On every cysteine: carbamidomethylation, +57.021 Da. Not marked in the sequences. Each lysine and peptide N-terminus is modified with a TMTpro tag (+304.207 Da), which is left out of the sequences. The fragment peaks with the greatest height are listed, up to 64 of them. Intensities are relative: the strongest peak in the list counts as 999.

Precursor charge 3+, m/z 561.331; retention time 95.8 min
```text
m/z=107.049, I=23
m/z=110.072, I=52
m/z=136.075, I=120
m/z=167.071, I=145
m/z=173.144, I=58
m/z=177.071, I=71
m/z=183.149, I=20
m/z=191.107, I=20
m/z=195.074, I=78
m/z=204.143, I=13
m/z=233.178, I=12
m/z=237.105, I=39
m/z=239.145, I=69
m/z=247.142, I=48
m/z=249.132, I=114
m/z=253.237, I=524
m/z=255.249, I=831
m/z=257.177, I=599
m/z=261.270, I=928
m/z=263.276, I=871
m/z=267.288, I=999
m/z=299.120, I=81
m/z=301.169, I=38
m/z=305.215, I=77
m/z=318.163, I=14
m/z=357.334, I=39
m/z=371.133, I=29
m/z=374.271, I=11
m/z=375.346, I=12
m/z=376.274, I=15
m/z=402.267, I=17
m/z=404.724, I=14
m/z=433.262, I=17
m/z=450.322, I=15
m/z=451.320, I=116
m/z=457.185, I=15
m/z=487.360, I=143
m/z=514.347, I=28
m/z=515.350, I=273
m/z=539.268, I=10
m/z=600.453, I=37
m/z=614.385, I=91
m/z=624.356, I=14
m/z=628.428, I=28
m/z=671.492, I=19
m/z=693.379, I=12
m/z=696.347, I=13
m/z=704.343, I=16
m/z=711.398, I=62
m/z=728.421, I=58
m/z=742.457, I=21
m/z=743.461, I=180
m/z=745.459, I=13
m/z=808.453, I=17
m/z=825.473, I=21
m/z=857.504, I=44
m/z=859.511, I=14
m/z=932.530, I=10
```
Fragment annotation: imm Y (136.075), intact tag (305.215), a1+ (374.271), b1+ (402.267), y4-NH3++ (404.724), y1+ (451.320), a2+ (487.360), b2+ (515.350), y2+ (614.385), b3+ (628.428), y3-NH3+ (711.398), y3+ (728.421), b4+ (743.461), y4-NH3+ (808.453), y4+ (825.473), b5+ (857.504)
Match: PLIDNPNYK
Confidence: almost certain, 99%
Formula: C65[13C]14H126N14[15N]4O21
Theoretical neutral mass: 1680.9696 Da
Measured neutral mass: 1680.971 Da
Residues the ladder does not order: none

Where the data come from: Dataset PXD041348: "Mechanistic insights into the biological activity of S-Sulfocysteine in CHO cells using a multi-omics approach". Sample: Cricetulus griseus. Sample conditions: run type: fraction series; strain: CHO-K1 GS; material: cells; extract: tryptic peptides, high pH reversed-phase fraction; fraction: fraction 3. Cleaved with trypsin. MS/MS acquired on timsTOF Pro.